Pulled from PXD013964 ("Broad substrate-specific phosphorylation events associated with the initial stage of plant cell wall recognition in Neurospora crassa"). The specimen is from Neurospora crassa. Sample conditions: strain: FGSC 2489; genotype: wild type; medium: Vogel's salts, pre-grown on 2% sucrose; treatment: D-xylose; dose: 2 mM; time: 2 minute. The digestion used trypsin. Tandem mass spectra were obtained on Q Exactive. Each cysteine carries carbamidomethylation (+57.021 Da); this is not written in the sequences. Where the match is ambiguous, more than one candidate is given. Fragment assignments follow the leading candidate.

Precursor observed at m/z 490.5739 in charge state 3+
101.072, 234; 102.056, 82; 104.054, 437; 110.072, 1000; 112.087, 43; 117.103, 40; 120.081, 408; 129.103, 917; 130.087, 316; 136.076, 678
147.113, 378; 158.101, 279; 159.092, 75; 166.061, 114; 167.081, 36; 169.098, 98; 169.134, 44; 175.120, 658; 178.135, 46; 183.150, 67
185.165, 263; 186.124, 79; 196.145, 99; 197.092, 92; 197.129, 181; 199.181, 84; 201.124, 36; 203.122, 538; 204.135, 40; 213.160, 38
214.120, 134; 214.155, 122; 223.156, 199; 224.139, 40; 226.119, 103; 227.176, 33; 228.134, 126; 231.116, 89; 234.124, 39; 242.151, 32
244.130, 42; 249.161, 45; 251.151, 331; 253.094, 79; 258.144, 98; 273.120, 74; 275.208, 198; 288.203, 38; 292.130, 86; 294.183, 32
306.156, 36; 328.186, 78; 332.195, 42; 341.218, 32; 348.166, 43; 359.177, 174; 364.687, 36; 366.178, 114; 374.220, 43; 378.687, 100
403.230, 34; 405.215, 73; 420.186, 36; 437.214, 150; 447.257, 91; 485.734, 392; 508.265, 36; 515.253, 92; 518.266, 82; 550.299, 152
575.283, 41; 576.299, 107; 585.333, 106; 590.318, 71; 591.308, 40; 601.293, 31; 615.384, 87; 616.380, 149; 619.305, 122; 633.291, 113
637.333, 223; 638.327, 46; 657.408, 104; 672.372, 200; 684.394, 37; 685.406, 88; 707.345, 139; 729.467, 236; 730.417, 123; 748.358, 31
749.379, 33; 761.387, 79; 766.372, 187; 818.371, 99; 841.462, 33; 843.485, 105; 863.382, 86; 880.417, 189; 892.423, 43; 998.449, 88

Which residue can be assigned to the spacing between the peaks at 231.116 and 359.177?
Delta = 128.061; match: glutamine (Q) (residue mass 128.059).

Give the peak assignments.
147.113 = y1 +K | 275.208 = y2 +K | 447.257 = y4 +GD | 576.299 = y5 +E | 707.345 = y6 +M | 231.116 = b2 +MV | 359.177 = b3 +Q | 129.103 = y1-H2O | 130.087 = y1-NH3 | 818.371 = y7-NH3 | 203.122 = a2 | 341.218 = int VQL | 405.215 = int QLY | 101.072 = imm Q | 102.056 = imm E | 104.054 = imm M | 136.076 = imm Y

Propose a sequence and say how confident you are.
1. MVQLYQMEGDKK (almost certain)

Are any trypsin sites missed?
No cut occurred after K11, so the count is 1.

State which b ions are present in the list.
b2 and b3.

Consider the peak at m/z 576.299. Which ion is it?
The ion y5 accounts for m/z 576.299: the last 5 residues (EGDKK), charge 1+.